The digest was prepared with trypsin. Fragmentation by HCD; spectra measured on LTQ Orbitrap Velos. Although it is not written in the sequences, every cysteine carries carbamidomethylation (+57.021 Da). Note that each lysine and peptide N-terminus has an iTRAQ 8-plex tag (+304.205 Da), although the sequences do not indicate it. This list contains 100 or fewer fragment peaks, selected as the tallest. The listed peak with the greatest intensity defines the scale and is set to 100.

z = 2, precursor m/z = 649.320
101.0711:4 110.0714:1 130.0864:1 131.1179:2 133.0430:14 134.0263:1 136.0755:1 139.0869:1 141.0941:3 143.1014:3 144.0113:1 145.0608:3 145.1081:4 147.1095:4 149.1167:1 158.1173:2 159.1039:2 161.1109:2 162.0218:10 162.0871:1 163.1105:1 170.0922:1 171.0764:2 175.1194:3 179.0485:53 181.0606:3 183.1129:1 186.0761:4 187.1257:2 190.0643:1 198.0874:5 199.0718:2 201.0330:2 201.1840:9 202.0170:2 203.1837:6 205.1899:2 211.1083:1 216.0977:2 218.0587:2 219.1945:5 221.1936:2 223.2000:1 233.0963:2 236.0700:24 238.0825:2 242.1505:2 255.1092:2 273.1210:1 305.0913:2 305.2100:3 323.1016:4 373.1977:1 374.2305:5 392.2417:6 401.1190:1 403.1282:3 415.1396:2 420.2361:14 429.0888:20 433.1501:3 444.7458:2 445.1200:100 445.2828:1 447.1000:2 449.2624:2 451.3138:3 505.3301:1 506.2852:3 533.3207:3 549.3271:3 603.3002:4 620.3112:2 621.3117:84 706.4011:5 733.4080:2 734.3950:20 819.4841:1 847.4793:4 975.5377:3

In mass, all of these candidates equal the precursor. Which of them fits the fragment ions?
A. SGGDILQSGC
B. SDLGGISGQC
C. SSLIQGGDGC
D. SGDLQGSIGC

Best fit: A
b and y ions matched: 10 for A, 4 for B, 3 for C and 4 for D.

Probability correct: 99%
Annotated peaks: Q immonium (101.0711); C(cam) immonium (133.0430); internal-SG (145.0608); y1 (179.0485); internal-QS-H2O (198.0874); internal-QS (216.0977); y2-H2O (218.0587); y2 (236.0700); internal-LQ (242.1505); internal-QSG-H2O (255.1092); internal-QSG (273.1210); y3-H2O (305.0913); whole tag (305.2100); y3 (323.1016); b1 (392.2417); y4-H2O (433.1501); b2 (449.2624); b3 (506.2852); b4-H2O (603.3002); b4 (621.3117); a5 (706.4011); b5 (734.3950); a6 (819.4841); b6 (847.4793); b7 (975.5377)